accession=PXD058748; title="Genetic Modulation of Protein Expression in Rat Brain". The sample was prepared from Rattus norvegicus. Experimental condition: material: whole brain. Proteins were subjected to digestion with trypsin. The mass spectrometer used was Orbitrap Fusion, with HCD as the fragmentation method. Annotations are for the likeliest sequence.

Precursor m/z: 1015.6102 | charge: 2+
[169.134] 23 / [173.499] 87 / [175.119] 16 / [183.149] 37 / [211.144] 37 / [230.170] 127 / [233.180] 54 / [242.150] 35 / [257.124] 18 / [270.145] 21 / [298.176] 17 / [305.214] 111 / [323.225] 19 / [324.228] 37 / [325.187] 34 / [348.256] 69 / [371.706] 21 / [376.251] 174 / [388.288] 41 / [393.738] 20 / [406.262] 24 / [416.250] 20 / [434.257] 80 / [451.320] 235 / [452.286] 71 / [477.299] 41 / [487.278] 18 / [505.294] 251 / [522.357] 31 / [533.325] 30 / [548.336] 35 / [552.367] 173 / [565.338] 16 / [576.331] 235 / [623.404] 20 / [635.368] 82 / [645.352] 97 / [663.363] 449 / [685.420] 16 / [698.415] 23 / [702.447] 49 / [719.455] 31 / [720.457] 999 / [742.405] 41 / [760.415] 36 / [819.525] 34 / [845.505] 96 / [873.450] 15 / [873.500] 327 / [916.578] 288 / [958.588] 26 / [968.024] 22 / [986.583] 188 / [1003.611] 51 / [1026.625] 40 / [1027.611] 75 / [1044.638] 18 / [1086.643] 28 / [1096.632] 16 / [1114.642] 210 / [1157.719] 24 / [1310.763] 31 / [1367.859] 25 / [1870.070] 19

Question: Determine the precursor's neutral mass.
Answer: The neutral mass is 2029.206 Da, from (m/z − 1.00728) × 2.

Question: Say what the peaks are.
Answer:
- 451.32: y1
- 552.37: y2
- 623.40: y3
- 720.46: y4
- 819.53: y5
- 916.58: y6
- 1044.64: y7
- 1157.72: y8
- 1367.86: y10
- 376.25: b1
- 505.29: b2
- 576.33: b3
- 663.36: b4
- 760.42: b5
- 873.50: b6
- 986.58: b7
- 1114.64: b8
- 1310.76: b10
- 702.45: y4-H2O
- 1026.63: y7-H2O
- 1027.61: y7-NH3
- 487.28: b2-H2O
- 645.35: b4-H2O
- 742.41: b5-H2O
- 1096.63: b8-H2O
- 348.26: a1
- 477.30: a2
- 548.34: a3
- 635.37: a4
- 845.51: a6
- 958.59: a7
- 1086.64: a8
- 183.15: PI-CO internal
- 211.14: PI internal
- 242.15: IQ internal
- 270.15: PAT internal
- 298.18: SPI internal
- 324.23: PII internal
- 325.19: QPV internal
- 452.29: PIIQ internal
- 305.21: tag ion

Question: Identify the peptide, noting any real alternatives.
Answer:
  (+304.21)-AEASPIIQPVPATK(+304.21), 99%

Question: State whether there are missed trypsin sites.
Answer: It has none.

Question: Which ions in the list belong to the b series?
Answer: b1, b2, b3, b4, b5, b6, b7, b8 and b10.